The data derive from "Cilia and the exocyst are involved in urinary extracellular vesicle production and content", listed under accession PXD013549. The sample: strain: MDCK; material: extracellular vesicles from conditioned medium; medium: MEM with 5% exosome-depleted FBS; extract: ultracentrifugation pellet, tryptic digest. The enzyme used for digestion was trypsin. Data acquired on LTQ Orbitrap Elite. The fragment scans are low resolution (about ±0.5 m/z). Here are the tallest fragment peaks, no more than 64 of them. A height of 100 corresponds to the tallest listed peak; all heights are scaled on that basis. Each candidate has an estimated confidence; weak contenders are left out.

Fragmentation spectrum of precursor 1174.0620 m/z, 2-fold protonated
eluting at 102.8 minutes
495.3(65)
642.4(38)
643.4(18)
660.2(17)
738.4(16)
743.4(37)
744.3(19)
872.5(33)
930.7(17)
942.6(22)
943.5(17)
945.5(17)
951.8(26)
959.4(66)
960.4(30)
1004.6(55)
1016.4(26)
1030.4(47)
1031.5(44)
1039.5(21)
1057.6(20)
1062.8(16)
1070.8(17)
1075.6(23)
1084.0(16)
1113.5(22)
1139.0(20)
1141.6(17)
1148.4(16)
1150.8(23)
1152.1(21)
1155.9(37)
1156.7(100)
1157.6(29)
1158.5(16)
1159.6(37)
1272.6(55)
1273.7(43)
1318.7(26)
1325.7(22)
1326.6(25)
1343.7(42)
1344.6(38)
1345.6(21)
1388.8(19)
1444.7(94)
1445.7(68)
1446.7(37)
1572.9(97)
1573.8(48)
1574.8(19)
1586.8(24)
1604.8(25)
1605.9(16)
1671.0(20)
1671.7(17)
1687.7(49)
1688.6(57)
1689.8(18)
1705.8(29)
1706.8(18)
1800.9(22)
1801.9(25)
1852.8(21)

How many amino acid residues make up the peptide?
22 residues in total.

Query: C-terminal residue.
It is lysine (K).

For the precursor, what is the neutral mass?
2346.109 Da, found by subtracting 1.00728 from the m/z and multiplying the difference by 2.

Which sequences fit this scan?
STQETIDKTANQASETFSGFGK 0.99

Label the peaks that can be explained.
y5 = 495.3, y6 +F = 642.4, y7 +T = 743.4, y8 +E = 872.5, y9 +S = 959.4, y10 +A = 1030.4, y11 +Q = 1158.5, y12 +N = 1272.6, y13 +A = 1343.7, y14 +T = 1444.7, y15 +K = 1572.9, y16 +D = 1687.7, y17 +I = 1800.9, y18++ +T = 951.8, b6 = 660.2, b9 +DKT = 1004.6, b10 +A = 1075.6, b13 +NQA = 1388.8, b14++ +S = 738.4, b15 +E = 1604.8, b16 +T = 1705.8, b17 +F = 1852.8, y11-NH3 = 1141.6, y13-H2O = 1325.7, y13-NH3 = 1326.6, b10-H2O = 1057.6, b15-H2O = 1586.8, y7 13C = 744.3, y9 13C = 960.4, y12 13C = 1273.7, y13 13C = 1344.6, y14 13C = 1445.7, y15 13C = 1573.8, b15 13C = 1605.9, y16 13C = 1688.6, b16 13C = 1706.8, y17 13C = 1801.9

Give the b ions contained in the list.
b6, b9, b10, b13, b14, b15, b16 and b17.

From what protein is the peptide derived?
Adiposis regulatory factor (ADIRF, A0A8C0R9M3), residues 49 to 70.

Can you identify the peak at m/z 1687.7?
m/z 1687.7 represents y16, namely the last 16 residues (DKTANQASETFSGFGK), charge 1+.